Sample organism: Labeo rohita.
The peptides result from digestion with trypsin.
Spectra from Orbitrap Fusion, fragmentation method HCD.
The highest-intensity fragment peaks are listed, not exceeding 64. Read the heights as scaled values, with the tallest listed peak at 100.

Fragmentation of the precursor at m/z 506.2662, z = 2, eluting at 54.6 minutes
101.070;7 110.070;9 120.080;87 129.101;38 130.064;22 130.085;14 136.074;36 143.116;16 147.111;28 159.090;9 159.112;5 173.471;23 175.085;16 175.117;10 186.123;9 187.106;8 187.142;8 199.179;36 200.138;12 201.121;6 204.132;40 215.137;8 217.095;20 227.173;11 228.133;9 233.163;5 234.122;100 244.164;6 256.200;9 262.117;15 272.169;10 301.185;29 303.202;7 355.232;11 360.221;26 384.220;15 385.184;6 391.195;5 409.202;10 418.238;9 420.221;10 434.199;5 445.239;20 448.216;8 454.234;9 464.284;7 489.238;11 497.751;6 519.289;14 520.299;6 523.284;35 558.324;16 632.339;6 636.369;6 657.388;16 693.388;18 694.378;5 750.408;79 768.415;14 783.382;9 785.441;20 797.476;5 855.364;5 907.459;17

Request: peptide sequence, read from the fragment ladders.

Precursor: m/z 506.2662; charge: 2+; neutral mass: 1010.518 Da.

Reading the y ions from the C-terminus, with water plus a proton (19.018) as the start:
y1 147.111: +128.093 = K
y2 204.132: +57.021 = G
y3 303.202: +99.070 = V
y4 360.221: +57.019 = G
y5 523.284: +163.063 = Y
y6 636.369: +113.085 = L/I
y7 693.388: +57.019 = G
y8 750.408: +57.020 = G
Last y ion to whole peptide (MH+): 261.12 = a gap that could be F + N

b series, reading in from the N-terminus, initial value a proton (1.007):
b2 262.117: +261.110 = a gap that could be F + N
b ion 489.238: +227.121 = a gap that could be A + R, or L/I + N, or Q + V

These steps get as far as [261.110 Da]GGLYGVGK, leaving the gaps open. Mass does not tell L from I, so L stands for either.

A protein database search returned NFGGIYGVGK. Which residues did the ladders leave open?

Gap 261.110 -> NF (261.111)
Whole peptide: calculated 1010.519 Da, measured 1010.518.

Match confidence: 99%
Peak identities:
m/z 234.122: a2
m/z 120.080: immonium F
m/z 750.408: y8
m/z 204.132: y2
m/z 129.101: y1-H2O
m/z 136.074: immonium Y
m/z 523.284: y5
m/z 147.111: y1
m/z 360.221: y4
m/z 693.388: y7
m/z 262.117: b2
m/z 130.085: y1-NH3
m/z 489.238: b5
m/z 186.123: y2-H2O
m/z 228.133: int. GGI
m/z 187.106: y2-NH3
m/z 303.202: y3
m/z 636.369: y6
m/z 497.751: prec-NH3++
m/z 391.195: int. GGIY